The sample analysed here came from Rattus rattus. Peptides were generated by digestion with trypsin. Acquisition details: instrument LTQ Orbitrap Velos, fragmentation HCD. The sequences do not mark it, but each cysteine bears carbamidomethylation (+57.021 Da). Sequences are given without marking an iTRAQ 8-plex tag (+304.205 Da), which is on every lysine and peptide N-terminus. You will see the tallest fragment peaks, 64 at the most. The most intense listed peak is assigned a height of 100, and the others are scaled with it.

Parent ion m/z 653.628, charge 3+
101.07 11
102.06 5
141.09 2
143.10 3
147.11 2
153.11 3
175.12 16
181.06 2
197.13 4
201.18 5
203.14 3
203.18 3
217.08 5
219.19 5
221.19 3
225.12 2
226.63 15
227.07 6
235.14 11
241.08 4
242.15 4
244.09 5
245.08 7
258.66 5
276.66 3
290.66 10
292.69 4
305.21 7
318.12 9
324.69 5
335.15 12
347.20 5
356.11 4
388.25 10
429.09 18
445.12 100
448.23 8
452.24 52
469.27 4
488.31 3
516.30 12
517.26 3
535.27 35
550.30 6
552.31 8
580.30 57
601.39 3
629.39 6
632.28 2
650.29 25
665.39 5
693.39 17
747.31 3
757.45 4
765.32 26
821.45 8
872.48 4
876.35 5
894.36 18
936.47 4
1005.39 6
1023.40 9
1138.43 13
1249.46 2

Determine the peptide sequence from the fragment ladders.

The precursor ion at m/z 653.628 carries charge 3+, so its neutral mass is 1957.862 Da.

y series from the C-terminal end, starting value H2O + H+ (19.018):
y1 175.12: +156.10 = R
y2 335.15: +160.03 = C(+57.02)
y3 448.23: +113.08 = L/I
y4 535.27: +87.04 = S
y5 650.29: +115.02 = D
y6 765.32: +115.03 = D
y7 894.36: +129.04 = E
y8 1023.40: +129.04 = E
y9 1138.43: +115.03 = D
What is left from the last y ion to MH+: 820.44 = a gap that this step does not resolve

b ladder, read from the N-terminal end, beginning with a proton (1.007):
b1 452.24: +451.23 = M(+15.99) with the terminal +304.21
b2 580.30: +128.06 = Q
b3 693.39: +113.09 = L/I
b4 821.45: +128.06 = Q
b5 936.47: +115.02 = D

The peptide matched here is M[+15.9949]QLQDEEDDSLCR; its mass is calculated as 1957.866 Da. The mass differences alone cannot distinguish L from I.

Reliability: 0.99
Peak assignments: 175.12 [y(1) +R] | 335.15 [y(2) +C] | 448.23 [y(3) +L] | 535.27 [y(4) +S] | 650.29 [y(5) +D] | 765.32 [y(6) +D] | 894.36 [y(7) +E] | 1023.40 [y(8) +E] | 1138.43 [y(9) +D] | 452.24 [b(1) +M[+15.9949]] | 580.30 [b(2) +Q] | 693.39 [b(3) +L] | 821.45 [b(4) +Q] | 936.47 [b(5) +D] | 318.12 [y(2)-NH3] | 517.26 [y(4)-H2O] | 632.28 [y(5)-H2O] | 747.31 [y(6)-H2O] | 876.35 [y(7)-H2O] | 1005.39 [y(8)-H2O] | 1249.46 [y(10)-NH3] | 516.30 [b(2)-CH4SO] | 629.39 [b(3)-CH4SO] | 757.45 [b(4)-CH4SO] | 872.48 [b(5)-CH4SO] | 552.31 [a(2)] | 665.39 [a(3)] | 217.08 [int DE-CO] | 227.07 [int DE-H2O] | 242.15 [int QL] | 244.09 [int QD] | 245.08 [int DE] | 101.07 [Imm-Q] | 102.06 [Imm-E] | 305.21 [cleaved tag]